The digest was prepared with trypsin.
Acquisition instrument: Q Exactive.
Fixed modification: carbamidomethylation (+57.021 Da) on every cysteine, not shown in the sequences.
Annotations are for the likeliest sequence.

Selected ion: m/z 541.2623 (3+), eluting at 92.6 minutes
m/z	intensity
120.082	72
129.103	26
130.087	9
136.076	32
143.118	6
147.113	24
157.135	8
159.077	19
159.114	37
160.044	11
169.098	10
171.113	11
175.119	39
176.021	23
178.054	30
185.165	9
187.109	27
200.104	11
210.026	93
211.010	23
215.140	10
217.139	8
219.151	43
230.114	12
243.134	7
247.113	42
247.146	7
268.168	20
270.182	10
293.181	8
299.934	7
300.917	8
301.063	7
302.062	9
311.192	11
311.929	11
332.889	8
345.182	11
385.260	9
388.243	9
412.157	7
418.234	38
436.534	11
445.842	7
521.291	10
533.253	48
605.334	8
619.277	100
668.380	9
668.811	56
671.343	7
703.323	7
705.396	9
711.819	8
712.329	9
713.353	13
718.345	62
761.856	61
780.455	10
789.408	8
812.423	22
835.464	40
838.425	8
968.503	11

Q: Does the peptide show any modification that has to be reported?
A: Negative.

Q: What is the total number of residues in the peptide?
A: A total of 14 residues.

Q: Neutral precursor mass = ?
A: With 1.00728 as the proton mass, (m/z − 1.00728) × 3 = 1620.765 Da.

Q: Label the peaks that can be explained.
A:
175.119	y1 +R
388.243	y3 +GR
345.182	y5 2+ +WD
533.253	y8 2+ +FND
619.277	y10 2+ +GD
668.811	y11 2+ +V
718.345	y12 2+ +V
761.856	y13 2+ +S
187.109	b2 +VS
243.134	y4-H2O 2+
671.343	y5-H2O
169.098	b2-H2O
268.168	b3-H2O
159.114	a2
120.082	imm F

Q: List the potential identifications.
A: VSVVGDFNDWDGRR
Match confidence: 99%

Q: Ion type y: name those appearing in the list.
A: y1, y3, y5, y8, y10, y11, y12 and y13.

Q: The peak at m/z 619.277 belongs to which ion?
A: The ion at m/z 619.277 is y10 2+, corresponding to the last 10 residues (GDFNDWDGRR), charge 2+.

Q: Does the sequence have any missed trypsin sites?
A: Missed after R13; count 1.